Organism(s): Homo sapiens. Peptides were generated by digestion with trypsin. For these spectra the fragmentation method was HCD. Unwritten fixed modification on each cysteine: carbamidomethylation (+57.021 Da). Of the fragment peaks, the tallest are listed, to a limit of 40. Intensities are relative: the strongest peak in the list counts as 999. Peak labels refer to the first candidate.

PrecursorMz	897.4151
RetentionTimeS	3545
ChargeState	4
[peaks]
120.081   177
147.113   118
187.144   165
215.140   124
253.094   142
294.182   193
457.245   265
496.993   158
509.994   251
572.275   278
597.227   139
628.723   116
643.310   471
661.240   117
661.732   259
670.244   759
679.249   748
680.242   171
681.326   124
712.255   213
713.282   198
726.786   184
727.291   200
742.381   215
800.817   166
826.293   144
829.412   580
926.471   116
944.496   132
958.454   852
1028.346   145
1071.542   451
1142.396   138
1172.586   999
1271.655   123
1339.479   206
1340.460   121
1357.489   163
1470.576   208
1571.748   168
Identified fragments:
- 120.08: Imm-F
- 147.11: y(1)+
- 187.14: internal TI-CO
- 215.14: internal TI
- 253.09: b(2)+
- 294.18: y(2)+
- 457.25: y(3)+
- 572.28: y(4)+
- 597.23: b(5)+
- 628.72: b(11)++
- 643.31: y(5)+
- 670.24: b(12)-H2O++
- 679.25: b(12)++
- 712.26: b(6)+
- 726.79: b(13)-H2O++
- 727.29: b(13)-H2O++ isotope
- 742.38: y(6)+
- 800.82: b(14)-NH3++
- 826.29: b(7)+
- 829.41: y(7)+
- 926.47: y(17)-H2O++
- 958.45: y(8)+
- 1071.54: y(9)+
- 1142.40: b(10)+
- 1172.59: y(10)+
- 1271.66: y(11)+
- 1339.48: b(12)-H2O+
- 1340.46: b(12)-NH3+
- 1357.49: b(12)+
- 1470.58: b(13)+
- 1571.75: y(14)+
Top candidate: HDSEQDNSDNNTIFVQGLGENVTIESVADYFK picked at isotope +1 - 0.90
Mods: none
Molecular formula: C153H229N41O59
Source protein: RNA-binding protein FUS (FUS, P35637)
Protein positions: 275-306
Residues whose order the peaks leave open: H1-D2, S3-Q5, S8-N10, F14-L18, G19-N21